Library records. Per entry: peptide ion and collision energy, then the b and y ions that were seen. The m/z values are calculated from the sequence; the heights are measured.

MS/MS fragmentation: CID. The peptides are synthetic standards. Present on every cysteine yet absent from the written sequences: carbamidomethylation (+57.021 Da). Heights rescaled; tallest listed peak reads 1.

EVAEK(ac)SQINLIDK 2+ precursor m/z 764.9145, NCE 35
262.140 0.200 "y2"
300.155 0.070 "b3"
375.224 0.220 "y3"
429.198 0.050 "b4"
488.308 0.160 "y4"
550.819 0.080 "y9(2+)"
599.304 0.170 "b5"
602.351 0.590 "y5"
615.340 0.180 "y10(2+)"
634.348 0.010 "b11(2+)"
650.859 0.580 "y11(2+)"
686.336 0.060 "b6"
700.393 0.030 "y12(2+)"
715.435 0.340 "y6"
814.394 0.080 "b7"
843.493 0.250 "y7"
927.478 0.230 "b8"
930.525 1.000 "y8"
1041.521 0.070 "b9"
1100.631 0.350 "y9"
1154.605 0.180 "b10"
1229.674 0.130 "y10"
1267.689 0.230 "b11"
1300.711 0.110 "y11"
1382.716 0.060 "b12"

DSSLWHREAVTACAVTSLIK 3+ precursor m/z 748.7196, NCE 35
260.197 0.087 "y2"
290.098 0.029 "b3"
330.718 0.029 "y6(2+)"
363.664 0.043 "b6(2+)"
366.237 0.014 "y7(2+)"
373.281 0.072 "y3"
403.182 0.029 "b4"
441.714 0.043 "b7(2+)"
446.252 0.043 "y8(2+)"
460.313 0.101 "y4"
481.771 0.029 "y9(2+)"
506.236 0.130 "b8(2+)"
532.294 0.116 "y10(2+)"
541.754 0.203 "b9(2+)"
561.361 0.145 "y5"
581.829 0.130 "y11(2+)"
589.262 0.087 "b5"
591.289 0.478 "b10(2+)"
617.347 0.174 "y12(2+)"
641.812 0.261 "b11(2+)"
660.429 0.232 "y6"
677.331 0.464 "b12(2+)"
681.869 0.246 "y13(2+)"
726.321 0.435 "b6"
731.466 1.000 "y7"
757.346 0.072 "b13(2+)"
759.919 0.130 "y14(2+)"
792.865 0.319 "b14(2+)"
828.448 0.261 "y15(2+)"
842.399 0.319 "b15(2+)"
882.422 0.130 "b7"
891.497 0.362 "y8"
892.923 0.348 "b16(2+)"
921.488 0.536 "y16(2+)"
936.439 0.246 "b17(2+)"
962.534 0.261 "y9"
978.030 0.130 "y17(2+)"
992.981 0.174 "b18(2+)"
1011.464 0.087 "b8"
1021.546 0.072 "y18(2+)"
1049.523 0.319 "b19(2+)"
1063.582 0.304 "y10"
1082.501 0.072 "b9"
1162.650 0.101 "y11"
1181.570 0.087 "b10"
1233.687 0.029 "y12"
1282.617 0.029 "b11"
1353.655 0.029 "b12"

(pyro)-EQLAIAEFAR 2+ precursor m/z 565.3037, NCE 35
175.119 0.020 "y1"
240.098 0.020 "b2"
246.156 0.040 "y2"
353.182 0.080 "b3"
393.224 0.130 "y3"
424.219 0.250 "b4"
445.758 0.040 "y8(2+)"
509.788 0.090 "y9(2+)"
522.267 0.170 "y4"
537.303 0.810 "b5"
593.304 1.000 "y5"
608.340 0.130 "b6"
706.388 0.200 "y6"
737.383 0.110 "b7"
777.425 0.040 "y7"
884.451 0.050 "b8"
890.509 0.010 "y8"
955.488 0.060 "b9"

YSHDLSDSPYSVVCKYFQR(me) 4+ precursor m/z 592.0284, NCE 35
314.166 0.010 "y4(2+)"
317.193 0.020 "y2"
352.156 0.020 "b6(2+)"
388.162 0.010 "b3"
400.878 0.030 "y9(3+)"
409.669 0.070 "b7(2+)"
453.185 0.180 "b8(2+)"
458.229 0.070 "y6(2+)"
464.262 0.050 "y3"
487.583 1.000 "y11(3+)"
501.712 0.090 "b9(2+)"
503.188 0.030 "b4"
507.763 0.210 "y7(2+)"
516.594 0.240 "y12(3+)"
554.936 0.050 "y13(3+)"
557.297 0.150 "y8(2+)"
580.263 0.050 "b15(3+)"
583.243 0.560 "b10(2+)"
600.813 0.150 "y9(2+)"
616.273 0.020 "b5"
627.325 0.070 "y4"
634.617 0.010 "b16(3+)"
659.984 0.010 "y16(3+)"
676.294 0.020 "b12(2+)"
682.345 0.200 "y10(2+)"
703.305 0.050 "b6"
705.670 0.020 "y17(3+)"
725.828 0.010 "b13(2+)"
726.326 0.020 "b18(3+)"
730.871 0.710 "y11(2+)"
734.681 0.020 "y18(3+)"
755.420 0.020 "y5"
774.387 0.150 "y12(2+)"
805.843 0.010 "b14(2+)"
818.332 0.070 "b7"
831.901 0.040 "y13(2+)"
869.891 0.020 "b15(2+)"
875.417 0.020 "y14(2+)"
905.364 0.180 "b8"
1014.519 0.010 "y7"

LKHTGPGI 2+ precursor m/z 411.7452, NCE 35
132.102 0.061 "y1"
189.123 0.061 "y2"
242.186 0.545 "b2"
286.176 0.485 "y3"
317.687 0.091 "b6(2+)"
343.198 0.636 "y4"
346.198 0.576 "b7(2+)"
355.203 0.879 "y7(2+)"
379.245 0.303 "b3"
444.245 0.364 "y5"
480.293 0.424 "b4"
537.314 0.151 "b5"
581.304 1.000 "y6"
634.367 0.030 "b6"
691.389 0.151 "b7"
709.399 0.364 "y7"

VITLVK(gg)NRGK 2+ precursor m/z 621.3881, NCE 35
204.134 0.010 "y2"
213.160 0.060 "b2"
314.207 0.130 "b3"
358.712 0.030 "y5(2+)"
360.235 0.030 "y3"
384.753 0.010 "b6(2+)"
408.246 0.080 "y6(2+)"
427.292 0.070 "b4"
464.788 0.190 "y7(2+)"
474.278 0.190 "y4"
515.312 1.000 "y8(2+)"
519.825 0.030 "b8(2+)"
526.360 0.050 "b5"
548.335 0.030 "b9(2+)"
571.854 0.170 "y9(2+)"
716.416 0.440 "y5"
768.498 0.040 "b6"
815.485 0.320 "y6"
882.541 0.010 "b7"
928.569 0.110 "y7"
1029.616 0.310 "y8"
1038.642 0.070 "b8"
1095.663 0.050 "b9"

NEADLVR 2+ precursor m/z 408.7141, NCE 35
175.119 0.060 "y1"
244.093 0.480 "b2"
274.187 0.070 "y2"
315.130 0.110 "b3"
351.693 0.040 "y6(2+)"
387.271 0.100 "y3"
430.157 0.040 "b4"
502.298 0.230 "y4"
543.241 0.020 "b5"
573.336 1.000 "y5"
642.309 0.020 "b6"
702.378 0.020 "y6"

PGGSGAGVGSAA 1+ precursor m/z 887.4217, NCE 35
299.135 0.067 "b4"
356.156 0.017 "b5"
404.214 0.033 "y5"
427.194 0.283 "b6"
461.235 0.133 "y6"
484.215 0.100 "b7"
532.273 0.067 "y7"
583.283 0.883 "b8"
589.294 0.117 "y8"
640.305 0.133 "b9"
676.326 0.083 "y9"
727.337 0.500 "b10"
733.348 0.267 "y10"
790.369 0.117 "y11"
798.374 1.000 "b11"

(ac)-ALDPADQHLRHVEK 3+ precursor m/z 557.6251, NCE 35
227.139 0.030 "b2"
342.166 0.040 "b3"
523.796 0.030 "y8(2+)"
581.310 0.010 "y9(2+)"
616.828 0.020 "y10(2+)"
665.355 1.000 "y11(2+)"
722.868 0.530 "y12(2+)"
762.881 0.020 "b13(2+)"
779.410 0.070 "y13(2+)"

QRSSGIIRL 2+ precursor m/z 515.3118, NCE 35
285.167 0.020 "b2"
288.203 0.020 "y2"
401.287 0.030 "y3"
449.764 0.200 "b8(2+)"
459.231 1.000 "b4"
571.393 0.020 "y5"
629.337 0.060 "b6"
658.425 0.020 "y6"
742.421 0.060 "b7"
745.457 0.080 "y7"

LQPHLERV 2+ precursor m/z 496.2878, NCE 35
242.150 0.260 "b2"
274.187 0.010 "y2"
327.190 0.040 "y5(2+)"
375.716 1.000 "y6(2+)"
403.230 0.030 "y3"
437.748 0.090 "b7(2+)"
439.746 0.010 "y7(2+)"
476.262 0.010 "b4"
516.314 0.060 "y4"
653.373 0.020 "y5"
750.426 0.880 "y6"